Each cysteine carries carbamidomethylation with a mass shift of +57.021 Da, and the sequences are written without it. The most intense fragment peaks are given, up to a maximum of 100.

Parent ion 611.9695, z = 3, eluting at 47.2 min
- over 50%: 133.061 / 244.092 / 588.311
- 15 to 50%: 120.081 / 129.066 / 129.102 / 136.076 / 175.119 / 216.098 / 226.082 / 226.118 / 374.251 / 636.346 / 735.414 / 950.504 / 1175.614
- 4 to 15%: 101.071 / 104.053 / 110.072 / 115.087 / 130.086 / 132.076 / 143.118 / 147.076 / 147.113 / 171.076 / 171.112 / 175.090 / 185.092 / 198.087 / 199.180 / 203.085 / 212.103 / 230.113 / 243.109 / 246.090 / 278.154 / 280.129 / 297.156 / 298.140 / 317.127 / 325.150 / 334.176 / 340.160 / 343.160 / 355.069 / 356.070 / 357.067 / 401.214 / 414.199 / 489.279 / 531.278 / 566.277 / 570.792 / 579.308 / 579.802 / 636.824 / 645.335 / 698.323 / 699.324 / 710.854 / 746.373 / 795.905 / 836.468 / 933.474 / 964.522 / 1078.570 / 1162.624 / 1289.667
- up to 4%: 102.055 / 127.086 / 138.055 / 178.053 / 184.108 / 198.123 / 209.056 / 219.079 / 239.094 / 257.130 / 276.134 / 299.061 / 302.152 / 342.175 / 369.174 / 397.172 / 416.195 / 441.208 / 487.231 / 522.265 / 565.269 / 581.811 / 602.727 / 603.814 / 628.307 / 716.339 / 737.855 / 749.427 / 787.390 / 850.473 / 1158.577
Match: N[Deamidated]QVAMNPQNTVFDAKR
Confidence: 50%
Other contenders: NQ[Deamidated]VAMNPQNTVFDAKR (45%)
Same sequence; the site is what is uncertain.
Source protein: Heat shock 70 kDa protein 1-like (HSPA1L, P34931)
Protein's organism: Homo sapiens
Peak identities (best match): 175.12 [y(1)]; 374.25 [y(3)]; 489.28 [y(4)]; 636.35 [y(5)]; 735.41 [y(6)]; 836.47 [y(7)]; 950.50 [y(8)]; 1078.57 [y(9)]; 1175.61 [y(10)]; 588.31 [y(10)++]; 1289.67 [y(11)]; 645.34 [y(11)++]; 710.85 [y(12)++]; 746.37 [y(13)++]; 795.91 [y(14)++]; 244.09 [b(2)]; 343.16 [b(3)]; 414.20 [b(4)]; 933.47 [y(8)-NH3]; 579.31 [y(10)-H2O++]; 579.80 [y(10)-NH3++]; 636.82 [y(11)-NH3++]; 737.86 [y(13)-NH3++]; 787.39 [y(14)-NH3++]; 226.08 [b(2)-H2O]; 325.15 [b(3)-H2O]; 397.17 [b(4)-NH3]; 216.10 [a(2)]; 143.12 [VA-CO internal]; 171.11 [VA internal]; 175.09 [AM-CO internal]; 184.11 [NP-CO internal]; 198.12 [PQ-CO internal]; 203.09 [AM internal]; 212.10 [NP internal]; 226.12 [PQ internal]; 243.11 [QN internal]; 246.09 [MN internal]; 302.15 [VAM internal]; 317.13 [AMN internal]; 340.16 [NPQ internal]; 416.20 [VAMN internal]; 441.21 [PQNT internal]; 101.07 [imm(Q)]; 104.05 [imm(M)]; 120.08 [imm(F)]

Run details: Taxonomy: Homo sapiens. Conditions of this sample: material: ejaculated spermatozoa. The enzyme used for digestion was trypsin. Precursors were fragmented using HCD.